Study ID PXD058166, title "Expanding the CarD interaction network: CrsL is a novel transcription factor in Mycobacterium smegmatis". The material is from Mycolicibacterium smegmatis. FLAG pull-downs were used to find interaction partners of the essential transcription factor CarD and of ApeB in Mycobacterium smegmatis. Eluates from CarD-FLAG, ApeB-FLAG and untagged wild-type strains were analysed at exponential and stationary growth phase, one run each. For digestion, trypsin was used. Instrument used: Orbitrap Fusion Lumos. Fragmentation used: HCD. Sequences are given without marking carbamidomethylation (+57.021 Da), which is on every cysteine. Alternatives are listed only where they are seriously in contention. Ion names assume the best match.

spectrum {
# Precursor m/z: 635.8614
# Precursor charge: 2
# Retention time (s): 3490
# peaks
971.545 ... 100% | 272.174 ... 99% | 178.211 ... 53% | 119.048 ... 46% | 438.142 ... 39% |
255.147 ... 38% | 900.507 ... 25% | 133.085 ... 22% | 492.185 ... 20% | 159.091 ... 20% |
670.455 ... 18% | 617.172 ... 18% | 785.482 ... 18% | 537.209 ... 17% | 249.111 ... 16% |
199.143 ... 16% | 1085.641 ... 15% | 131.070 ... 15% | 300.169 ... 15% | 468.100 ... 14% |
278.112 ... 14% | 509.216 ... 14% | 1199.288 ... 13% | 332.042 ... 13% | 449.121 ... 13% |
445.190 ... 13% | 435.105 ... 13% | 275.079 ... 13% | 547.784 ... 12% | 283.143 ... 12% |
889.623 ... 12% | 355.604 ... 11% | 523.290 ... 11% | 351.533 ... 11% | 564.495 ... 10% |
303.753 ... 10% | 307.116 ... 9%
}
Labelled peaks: y6 at 670.455, y7 +D at 785.482, y8 +D at 900.507, y9 +A at 971.545, b2 +WI at 300.169, a2 at 272.174, imm(W) at 159.091
Proposed peptides: {"WIADDGLIVLR": "90%"}
Molecular formula: C59H95N15O16
Calculated mass: 1269.7081 Da
Matched intensity: 36%
Backbone bonds with an ion: 4 of 10
Source protein: Probable conserved transmembrane protein (MSMEG_6400, A0R625)
Location: 25-35
Order not shown by the fragments: W1-I2, G6-R11